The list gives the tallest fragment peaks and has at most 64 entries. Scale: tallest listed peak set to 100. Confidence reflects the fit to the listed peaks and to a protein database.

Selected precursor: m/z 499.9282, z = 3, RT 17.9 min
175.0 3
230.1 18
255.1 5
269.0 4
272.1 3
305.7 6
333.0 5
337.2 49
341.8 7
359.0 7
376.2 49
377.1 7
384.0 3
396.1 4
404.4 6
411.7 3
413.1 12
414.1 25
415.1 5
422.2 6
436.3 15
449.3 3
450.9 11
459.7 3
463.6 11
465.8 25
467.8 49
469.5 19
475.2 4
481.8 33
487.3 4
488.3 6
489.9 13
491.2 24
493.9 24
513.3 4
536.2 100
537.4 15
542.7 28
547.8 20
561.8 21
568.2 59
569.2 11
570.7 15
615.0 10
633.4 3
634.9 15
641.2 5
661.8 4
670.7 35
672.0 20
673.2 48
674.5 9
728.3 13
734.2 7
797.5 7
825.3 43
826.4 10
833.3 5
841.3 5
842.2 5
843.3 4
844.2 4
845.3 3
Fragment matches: 376.2 y1 | 536.2 y2 | 673.2 y3 | 337.2 y3^2 | 833.3 y4 | 465.8 y5^2 | 542.7 y7^2 | 414.1 b2 | 568.2 b4 | 825.3 b6 | 413.1 b6^2 | 481.8 b7^2 | 561.8 b8^2 | 377.1 y1 M+1 | 415.1 b2 M+1 | 569.2 b4 M+1 | 826.4 b6 M+1
Sequence: [+229.1629]-PSPGPC[+57.0215]HC[+57.0215]K[+229.1629] (almost certain, 99%)
Elemental formula: C58[13C]8H106N16[15N]2O17S2; Calculated mass: 1496.7634 Da; Precursor error: -0.4 ppm; Explained intensity: 53%; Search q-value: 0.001

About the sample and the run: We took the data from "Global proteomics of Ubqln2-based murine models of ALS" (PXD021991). Species listed for the study: Homo sapiens and Mus musculus. Sample conditions: material: hippocampus; tmt channels: Ubqln2 knockout and wild type littermates mixed; method: TMT10-plex SPS-MS3, Orbitrap Fusion; fraction: 6. The proteins underwent trypsin digestion. Fragmented using CID. Fragment tolerance: 0.5 m/z.